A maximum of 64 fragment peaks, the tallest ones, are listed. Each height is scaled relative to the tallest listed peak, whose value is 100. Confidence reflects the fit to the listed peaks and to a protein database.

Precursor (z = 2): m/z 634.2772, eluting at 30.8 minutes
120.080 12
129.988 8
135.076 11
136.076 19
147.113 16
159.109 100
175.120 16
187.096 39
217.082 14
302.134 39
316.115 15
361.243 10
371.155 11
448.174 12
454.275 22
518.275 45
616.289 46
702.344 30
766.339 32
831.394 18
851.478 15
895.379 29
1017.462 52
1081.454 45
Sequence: SVDAEC(+45.99)VPM(+15.99)VR, probability 99%
Formula: C50H86N14O18S3
Mass error: -0.6 ppm
Bonds covered: 6 of 10
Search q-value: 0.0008
Organism: Homo sapiens
Measured neutral mass: 1266.540 Da
Termini: one end was not made by the enzyme
Identified fragments: 175.120: y1, 518.275: y4, 766.339: y6, 895.379: y7, 1081.454: y9, 302.134: b3, 454.275: y4-CH4SO, 702.344: y6-CH4SO, 316.115: internal DAE

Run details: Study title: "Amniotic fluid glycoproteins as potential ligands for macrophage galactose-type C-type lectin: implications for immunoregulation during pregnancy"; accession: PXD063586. The material is from Homo sapiens. The study tests whether human amniotic fluid glycoproteins bind the macrophage galactose-type C-type lectin (MGL, CLEC10A), a possible immunoregulatory route during pregnancy. Amniotic fluid proteins were isolated by MGL pull-down and by the GalNAc-binding lectins WFL and VVL, and identified by LC-MS/MS. MGL-isolated proteins were also separated by gel into fractions. Sample conditions: material: amniotic fluid. The proteins had been digested by trypsin. The instrument was Orbitrap Exploris 480.